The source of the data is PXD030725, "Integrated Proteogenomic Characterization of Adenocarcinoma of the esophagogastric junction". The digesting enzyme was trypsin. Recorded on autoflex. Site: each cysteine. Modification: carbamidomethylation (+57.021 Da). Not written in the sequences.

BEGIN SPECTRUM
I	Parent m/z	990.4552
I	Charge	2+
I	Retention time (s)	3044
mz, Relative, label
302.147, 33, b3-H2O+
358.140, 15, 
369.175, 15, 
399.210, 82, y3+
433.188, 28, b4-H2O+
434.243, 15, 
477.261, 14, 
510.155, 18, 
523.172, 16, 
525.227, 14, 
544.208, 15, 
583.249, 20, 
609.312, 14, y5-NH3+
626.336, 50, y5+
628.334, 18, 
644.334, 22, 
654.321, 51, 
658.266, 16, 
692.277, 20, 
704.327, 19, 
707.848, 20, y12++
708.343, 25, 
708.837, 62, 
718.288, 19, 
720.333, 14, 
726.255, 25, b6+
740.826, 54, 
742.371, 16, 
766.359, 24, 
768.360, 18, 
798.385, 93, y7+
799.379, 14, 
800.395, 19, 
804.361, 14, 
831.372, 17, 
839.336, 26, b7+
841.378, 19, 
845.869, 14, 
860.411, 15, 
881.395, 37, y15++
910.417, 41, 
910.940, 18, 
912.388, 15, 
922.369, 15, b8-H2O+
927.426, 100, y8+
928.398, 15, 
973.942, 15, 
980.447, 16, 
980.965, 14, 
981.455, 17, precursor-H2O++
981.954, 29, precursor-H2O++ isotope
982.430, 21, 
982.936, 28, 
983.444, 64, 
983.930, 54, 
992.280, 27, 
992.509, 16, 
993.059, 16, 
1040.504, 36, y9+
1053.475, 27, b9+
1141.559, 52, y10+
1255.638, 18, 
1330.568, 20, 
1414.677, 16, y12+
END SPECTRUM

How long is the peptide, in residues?
Residues: 17.

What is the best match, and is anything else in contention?
1. AFTMDCITLEGDQVSHR (prob. 99%)

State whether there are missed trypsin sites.
Missed cleavages: none.